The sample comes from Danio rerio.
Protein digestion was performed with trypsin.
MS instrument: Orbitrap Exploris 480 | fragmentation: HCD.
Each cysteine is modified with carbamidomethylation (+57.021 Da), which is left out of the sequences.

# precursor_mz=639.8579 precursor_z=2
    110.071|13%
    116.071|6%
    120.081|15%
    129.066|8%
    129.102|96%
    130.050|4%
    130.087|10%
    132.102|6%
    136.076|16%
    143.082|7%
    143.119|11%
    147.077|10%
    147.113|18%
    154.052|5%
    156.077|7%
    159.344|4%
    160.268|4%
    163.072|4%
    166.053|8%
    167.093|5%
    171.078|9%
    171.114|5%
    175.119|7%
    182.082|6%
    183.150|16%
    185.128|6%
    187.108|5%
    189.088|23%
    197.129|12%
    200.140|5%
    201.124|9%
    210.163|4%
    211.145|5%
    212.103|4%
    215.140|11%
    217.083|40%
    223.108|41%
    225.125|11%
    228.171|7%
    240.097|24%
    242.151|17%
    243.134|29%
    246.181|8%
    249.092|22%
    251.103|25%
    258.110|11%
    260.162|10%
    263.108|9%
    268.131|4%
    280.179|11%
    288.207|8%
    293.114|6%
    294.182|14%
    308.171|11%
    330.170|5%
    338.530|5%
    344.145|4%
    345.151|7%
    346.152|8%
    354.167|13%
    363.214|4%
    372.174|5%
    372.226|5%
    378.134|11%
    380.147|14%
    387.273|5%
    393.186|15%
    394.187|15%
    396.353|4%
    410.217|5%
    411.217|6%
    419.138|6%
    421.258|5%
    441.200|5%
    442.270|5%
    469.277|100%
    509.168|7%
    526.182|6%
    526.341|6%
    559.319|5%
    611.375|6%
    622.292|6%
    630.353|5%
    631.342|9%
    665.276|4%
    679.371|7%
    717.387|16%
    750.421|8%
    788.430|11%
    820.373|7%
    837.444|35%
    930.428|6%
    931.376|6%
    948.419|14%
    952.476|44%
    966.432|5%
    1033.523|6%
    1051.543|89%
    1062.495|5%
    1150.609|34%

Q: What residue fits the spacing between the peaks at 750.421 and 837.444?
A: The gap comes to 87.023. The residue that fits is serine (S), residue mass 87.032.

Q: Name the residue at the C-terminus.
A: Arginine, R.

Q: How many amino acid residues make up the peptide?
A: 11 amino acid residues.

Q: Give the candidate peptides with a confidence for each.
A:
1) KVVDSAYEVIR 0.99

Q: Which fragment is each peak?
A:
imm Y 136.076
y1 175.119
b2-H2O 210.163
b2-NH3 211.145
b2 228.171
y2 288.207
y3 387.273
y7-H2O^2+ 410.217
b4 442.270
parent-NH3^2+ 631.342
y5 679.371
y6 750.421
y7 837.444
y8 952.476
y9-H2O 1033.523
y9 1051.543
y10 1150.609